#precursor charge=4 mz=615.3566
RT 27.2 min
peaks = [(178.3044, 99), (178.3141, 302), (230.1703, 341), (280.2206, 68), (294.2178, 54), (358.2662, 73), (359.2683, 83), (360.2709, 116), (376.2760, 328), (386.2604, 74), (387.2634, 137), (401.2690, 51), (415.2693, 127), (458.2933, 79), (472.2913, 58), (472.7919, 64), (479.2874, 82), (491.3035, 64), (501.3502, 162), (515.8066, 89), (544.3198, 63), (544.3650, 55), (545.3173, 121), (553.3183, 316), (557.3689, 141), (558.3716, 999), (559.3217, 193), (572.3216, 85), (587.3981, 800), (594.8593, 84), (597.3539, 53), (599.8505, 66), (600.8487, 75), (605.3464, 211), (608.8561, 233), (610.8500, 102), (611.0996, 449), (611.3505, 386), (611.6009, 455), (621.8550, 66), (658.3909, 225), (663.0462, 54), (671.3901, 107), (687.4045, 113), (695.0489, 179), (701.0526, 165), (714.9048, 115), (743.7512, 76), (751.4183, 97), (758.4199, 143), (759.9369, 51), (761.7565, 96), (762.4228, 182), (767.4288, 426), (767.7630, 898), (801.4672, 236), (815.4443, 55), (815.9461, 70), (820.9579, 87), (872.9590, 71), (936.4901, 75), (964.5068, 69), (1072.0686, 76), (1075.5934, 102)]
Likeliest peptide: (tmt)-K(tmt)QNNSSVVGERPVNDK(tmt)
How sure: 0.99
Formula: C96[13C]12H183N28[15N]3O33
Mass error: +2.6 ppm
Bonds covered: 12 of 15
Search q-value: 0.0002
Peak identities: 611.60 is p-NH3++++ iso2, 611.10 is p-NH3++++, 611.35 is p-NH3++++ iso1, 230.17 is intact tag, 376.28 is y1, 553.32 is b11+++, 801.47 is y5, 608.86 is b7++, 658.39 is b8++, 605.35 is y3, 559.32 is b6++, 695.05 is b15+++, 758.42 is y12++, 415.27 is b3++, 714.90 is y11++, 671.39 is y10++, 610.85 is p-H2O++++, 751.42 is b10++, 515.81 is b5++, 820.96 is b11-NH3++, 572.32 is y8++, 479.29 is y6++, 936.49 is y15++, 358.27 is y1-H2O, 815.95 is y13++ iso1, 599.85 is b7-H2O++, 621.86 is y9++, 472.79 is b4++ iso1, 491.30 is y2, 472.29 is b4++, 815.44 is y13++, 294.22 is b1++

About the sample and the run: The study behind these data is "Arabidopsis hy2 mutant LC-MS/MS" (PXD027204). The sample under study is from Arabidopsis thaliana. Sample details: strain: Col-4; material: seedlings; genotype: wild type; medium: half-strength Murashige and Skoog, 1% sucrose, agar; fraction: 5. Enzyme: trypsin. Instrument = Orbitrap Fusion Lumos; fragmentation = HCD.